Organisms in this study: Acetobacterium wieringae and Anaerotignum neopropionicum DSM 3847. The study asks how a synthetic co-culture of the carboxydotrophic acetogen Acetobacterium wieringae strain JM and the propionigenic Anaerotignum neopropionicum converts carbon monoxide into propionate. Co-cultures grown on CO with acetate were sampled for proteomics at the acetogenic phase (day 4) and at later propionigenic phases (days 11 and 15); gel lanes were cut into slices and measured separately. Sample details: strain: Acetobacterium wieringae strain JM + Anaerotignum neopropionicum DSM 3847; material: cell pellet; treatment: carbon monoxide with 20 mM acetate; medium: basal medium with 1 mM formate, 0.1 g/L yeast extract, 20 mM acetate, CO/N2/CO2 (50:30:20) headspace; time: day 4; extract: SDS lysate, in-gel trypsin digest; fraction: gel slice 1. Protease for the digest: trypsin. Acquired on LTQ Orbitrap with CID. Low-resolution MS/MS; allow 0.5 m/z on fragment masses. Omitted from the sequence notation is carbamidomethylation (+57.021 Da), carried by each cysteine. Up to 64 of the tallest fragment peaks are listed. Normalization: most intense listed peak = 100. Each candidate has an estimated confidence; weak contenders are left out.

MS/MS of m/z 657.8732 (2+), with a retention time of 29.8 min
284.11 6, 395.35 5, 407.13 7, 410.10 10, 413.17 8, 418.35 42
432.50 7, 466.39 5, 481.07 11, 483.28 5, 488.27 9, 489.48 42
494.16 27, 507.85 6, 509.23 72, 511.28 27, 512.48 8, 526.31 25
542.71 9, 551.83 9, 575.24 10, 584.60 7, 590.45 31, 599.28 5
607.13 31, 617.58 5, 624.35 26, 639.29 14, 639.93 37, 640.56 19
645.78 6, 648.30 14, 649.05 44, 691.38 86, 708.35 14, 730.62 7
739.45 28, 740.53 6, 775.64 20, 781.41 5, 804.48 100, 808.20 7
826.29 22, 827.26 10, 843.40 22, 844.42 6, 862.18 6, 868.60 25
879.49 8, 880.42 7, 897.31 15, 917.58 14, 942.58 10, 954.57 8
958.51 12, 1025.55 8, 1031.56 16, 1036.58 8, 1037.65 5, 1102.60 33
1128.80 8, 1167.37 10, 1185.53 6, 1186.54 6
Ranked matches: {"LVANLLTTAGADR": "99%"}
PTMs: none
Calculated mass: 1313.7303 Da
Protein's organism: Acetobacterium wieringae
Precursor neutral mass: 1313.732 Da
Annotated peaks: 418.35 is y4, 489.48 is y5 +A, 590.45 is y6 +T, 691.38 is y7 +T, 804.48 is y8 +L, 917.58 is y9 +L, 1031.56 is y10 +N, 1102.60 is y11 +A, 551.83 is y11++, 284.11 is b3 +LVA, 511.28 is b5 +NL, 624.35 is b6 +L, 826.29 is b8 +TT, 954.57 is b10 +AG, 1025.55 is b11 +A, 494.16 is b5-NH3, 708.35 is b7-NH3, 879.49 is b9-H2O, 483.28 is a5, 649.05 is precursor-H2O++, 512.48 is b5 isotope, 827.26 is b8 isotope